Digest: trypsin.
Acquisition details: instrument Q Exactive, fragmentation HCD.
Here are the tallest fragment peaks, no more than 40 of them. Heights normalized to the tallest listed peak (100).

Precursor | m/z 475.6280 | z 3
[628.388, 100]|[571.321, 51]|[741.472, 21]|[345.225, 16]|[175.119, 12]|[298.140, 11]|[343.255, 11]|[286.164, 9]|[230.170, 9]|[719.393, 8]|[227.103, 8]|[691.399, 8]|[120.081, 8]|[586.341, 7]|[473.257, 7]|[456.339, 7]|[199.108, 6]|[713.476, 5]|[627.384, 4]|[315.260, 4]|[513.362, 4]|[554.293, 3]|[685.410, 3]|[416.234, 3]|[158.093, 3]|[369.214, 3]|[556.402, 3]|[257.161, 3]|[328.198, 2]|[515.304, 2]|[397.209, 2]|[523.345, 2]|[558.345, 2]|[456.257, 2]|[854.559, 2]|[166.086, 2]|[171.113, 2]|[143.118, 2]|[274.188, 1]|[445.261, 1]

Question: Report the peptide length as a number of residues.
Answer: Residues: 11.

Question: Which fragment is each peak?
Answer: 175.119 [y1 +R], 274.188 [y2 +V], 345.225 [y3 +A], 571.321 [y5 +PE], 286.164 [y5 2+], 343.255 [b1 +[+229.1629]-L], 456.339 [b2 +L], 513.362 [b3 +G], 628.388 [b4 +D], 741.472 [b5 +L], 854.559 [b6 +L], 158.093 [y1-NH3], 257.161 [y2-NH3], 328.198 [y3-NH3], 456.257 [y4-H2O], 554.293 [y5-NH3], 315.260 [a1], 713.476 [a5], 143.118 [int. LG-CO], 171.113 [int. LG], 199.108 [int. PE-CO], 227.103 [int. PE], 298.140 [int. PEA], 397.209 [int. PEAV], 230.170 [cleaved tag]

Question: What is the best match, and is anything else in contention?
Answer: [+229.1629]-LLGDLLPEAVR
Chance of being right: 99%